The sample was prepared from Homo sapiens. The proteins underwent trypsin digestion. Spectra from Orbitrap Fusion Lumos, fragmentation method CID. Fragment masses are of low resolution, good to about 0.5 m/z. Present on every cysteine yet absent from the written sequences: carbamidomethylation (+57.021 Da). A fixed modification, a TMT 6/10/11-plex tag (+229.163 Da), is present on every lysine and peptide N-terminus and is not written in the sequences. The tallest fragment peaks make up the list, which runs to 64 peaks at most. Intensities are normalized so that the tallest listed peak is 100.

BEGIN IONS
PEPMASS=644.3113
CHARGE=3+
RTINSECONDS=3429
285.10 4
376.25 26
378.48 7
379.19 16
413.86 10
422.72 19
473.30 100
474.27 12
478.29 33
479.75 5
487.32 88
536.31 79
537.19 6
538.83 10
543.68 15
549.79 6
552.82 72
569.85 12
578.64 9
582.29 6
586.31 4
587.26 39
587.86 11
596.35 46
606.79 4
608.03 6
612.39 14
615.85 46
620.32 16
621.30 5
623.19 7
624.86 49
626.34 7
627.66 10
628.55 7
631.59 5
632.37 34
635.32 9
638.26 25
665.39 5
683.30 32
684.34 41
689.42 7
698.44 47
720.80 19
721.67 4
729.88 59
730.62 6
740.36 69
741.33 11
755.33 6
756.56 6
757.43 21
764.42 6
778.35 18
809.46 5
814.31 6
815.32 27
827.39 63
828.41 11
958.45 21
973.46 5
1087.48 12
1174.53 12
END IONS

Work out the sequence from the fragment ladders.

From precursor m/z 644.3113 and charge 3+, the neutral mass comes to 1929.912 Da.

Reading from the C-terminal end, the y series starts at water plus a proton (19.018):
y1 376.25: +357.23 = K(+229.16)
y2 536.31: +160.06 = C(+57.02)
y3 683.30: +146.99 = F
y4 740.36: +57.06 = G
y5 827.39: +87.03 = S
y6 958.45: +131.06 = M
y7 1087.48: +129.03 = E
y8 1174.53: +87.05 = S
Last y ion to MH+: 756.39 = residues not identified by this step

b series, read from the N-terminus, beginning at a proton (1.007):
b2 473.30: +472.29 = perhaps D + Q, or E + N, or G + W, or R + S, after taking off the terminal +229.16 (order unknown)
b3 620.32: +147.02 = F
b4 757.43: +137.11 = H
b6 973.46: +216.03 = perhaps D + T, or E + S (order unknown)

From these steps alone: (472.29 Da)FHSEMSGFCK.

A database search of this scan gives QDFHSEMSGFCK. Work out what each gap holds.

- [+229.1629]-QD: calculated 472.248, observed 472.29
Peptide mass: 1929.912 Da (calculated).

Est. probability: 0.99
Annotation: 376.25 [y1] | 536.31 [y2] | 683.30 [y3] | 740.36 [y4] | 827.39 [y5] | 958.45 [y6] | 479.75 [y6^2] | 1087.48 [y7] | 1174.53 [y8] | 587.86 [y8^2] | 729.88 [y10^2] | 473.30 [b2] | 620.32 [b3] | 757.43 [b4] | 379.19 [b4^2] | 422.72 [b5^2] | 973.46 [b6] | 487.32 [b6^2] | 552.82 [b7^2] | 596.35 [b8^2] | 624.86 [b9^2] | 698.44 [b10^2] | 665.39 [y3-H2O] | 809.46 [y5-H2O] | 720.80 [y10-H2O^2] | 478.29 [b6-H2O^2] | 543.68 [b7-H2O^2] | 615.85 [b9-H2O^2] | 689.42 [b10-H2O^2] | 778.35 [b11^2 or y11-H2O^2] | 638.26 [precursor-H2O^3] | 474.27 [b2+i] | 537.19 [y2+i] | 621.30 [b3+i] | 741.33 [y4+i] | 828.41 [y5+i]